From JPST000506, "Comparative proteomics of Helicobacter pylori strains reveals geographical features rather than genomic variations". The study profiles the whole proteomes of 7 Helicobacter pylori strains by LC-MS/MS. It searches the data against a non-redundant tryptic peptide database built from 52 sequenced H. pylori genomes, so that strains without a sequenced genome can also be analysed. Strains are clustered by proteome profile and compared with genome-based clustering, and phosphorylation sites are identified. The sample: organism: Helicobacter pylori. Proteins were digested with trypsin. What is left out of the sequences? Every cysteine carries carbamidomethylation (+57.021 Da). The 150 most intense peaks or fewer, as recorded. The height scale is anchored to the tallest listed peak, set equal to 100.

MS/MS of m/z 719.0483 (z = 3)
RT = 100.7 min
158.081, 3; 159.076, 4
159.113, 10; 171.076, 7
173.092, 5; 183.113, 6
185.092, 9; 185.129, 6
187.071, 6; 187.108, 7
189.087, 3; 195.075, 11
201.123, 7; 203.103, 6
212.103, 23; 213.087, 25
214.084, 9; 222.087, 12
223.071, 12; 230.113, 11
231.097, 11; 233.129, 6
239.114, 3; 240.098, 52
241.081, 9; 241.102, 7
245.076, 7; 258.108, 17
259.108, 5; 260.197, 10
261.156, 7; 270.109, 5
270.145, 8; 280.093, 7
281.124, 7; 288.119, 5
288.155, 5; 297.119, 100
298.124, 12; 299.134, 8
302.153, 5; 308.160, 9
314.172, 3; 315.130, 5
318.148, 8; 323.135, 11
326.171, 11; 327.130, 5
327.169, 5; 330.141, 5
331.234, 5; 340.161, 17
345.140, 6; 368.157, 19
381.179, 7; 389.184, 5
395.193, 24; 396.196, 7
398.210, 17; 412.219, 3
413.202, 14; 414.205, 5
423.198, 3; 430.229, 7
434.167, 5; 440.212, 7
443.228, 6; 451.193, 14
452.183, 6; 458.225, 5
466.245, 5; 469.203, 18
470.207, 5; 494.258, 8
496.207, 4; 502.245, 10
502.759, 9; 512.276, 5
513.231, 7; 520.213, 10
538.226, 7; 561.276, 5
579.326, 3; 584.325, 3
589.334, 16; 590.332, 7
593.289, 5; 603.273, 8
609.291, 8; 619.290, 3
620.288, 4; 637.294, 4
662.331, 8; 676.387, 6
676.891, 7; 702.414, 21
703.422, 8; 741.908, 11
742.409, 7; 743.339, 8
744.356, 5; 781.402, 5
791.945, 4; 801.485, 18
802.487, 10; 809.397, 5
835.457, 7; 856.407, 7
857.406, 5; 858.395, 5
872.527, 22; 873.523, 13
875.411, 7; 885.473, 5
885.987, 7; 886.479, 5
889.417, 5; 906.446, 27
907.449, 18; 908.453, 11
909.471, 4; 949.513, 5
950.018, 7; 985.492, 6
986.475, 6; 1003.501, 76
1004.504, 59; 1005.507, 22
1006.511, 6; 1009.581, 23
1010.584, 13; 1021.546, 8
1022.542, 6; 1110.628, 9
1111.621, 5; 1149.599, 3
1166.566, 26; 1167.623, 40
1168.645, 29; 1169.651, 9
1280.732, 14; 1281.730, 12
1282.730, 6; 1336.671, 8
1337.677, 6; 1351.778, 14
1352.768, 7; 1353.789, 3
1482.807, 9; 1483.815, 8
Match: EQGATSVMALGTHAVLSGNAIK (good, 90%)
Modifications: none | Matched intensity: 36% | Protein: Ribose-phosphate pyrophosphokinase (prs, P56184) | Protein's organism: Helicobacter pylori | Stretches of unproven order: E1-Q2, A4-V7, S17-N19, I21-K22
What each peak is: [(260.197, "y2 +IK"), (331.234, "y3 +A"), (589.334, "y6 +SGN"), (702.414, "y7 +L"), (801.485, "y8 +V"), (872.527, "y9 +A"), (1009.581, "y10 +H"), (1110.628, "y11 +T"), (584.325, "y12^2+ +G"), (1280.732, "y13 +L"), (1351.778, "y14 +A"), (676.387, "y14^2+"), (1482.807, "y15 +M"), (741.908, "y15^2+"), (949.513, "y20^2+"), (258.108, "b2 +EQ"), (315.130, "b3 +G"), (240.098, "b2-H2O"), (241.081, "b2-NH3"), (297.119, "b3-H2O"), (368.157, "b4-H2O"), (469.203, "b5-H2O"), (230.113, "a2"), (270.145, "int TSV-H2O"), (288.155, "int TSV"), (302.153, "int VMA"), (318.148, "int SVM"), (330.141, "int SGNA"), (389.184, "int SVMA"), (241.102, "b2-H2O iso1"), (298.124, "b3-H2O iso1"), (470.207, "b5-H2O iso1"), (590.332, "y6 iso1"), (676.891, "y14^2+ iso1"), (703.422, "y7 iso1"), (742.409, "y15^2+ iso1"), (802.487, "y8 iso1"), (873.523, "y9 iso1"), (950.018, "y20^2+ iso1"), (1010.584, "y10 iso1"), (1281.730, "y13 iso1"), (1282.730, "y13 iso2"), (1483.815, "y15 iso1")]
Probably co-isolated: ETISVGTEGIYPPFTYHNK (3+, m/z 718.36): b2 231.097, y2 261.156, y4 561.276, y5 662.331, y6 809.397, y7 906.446, y8 1003.501, y9 1166.566, y11 1336.671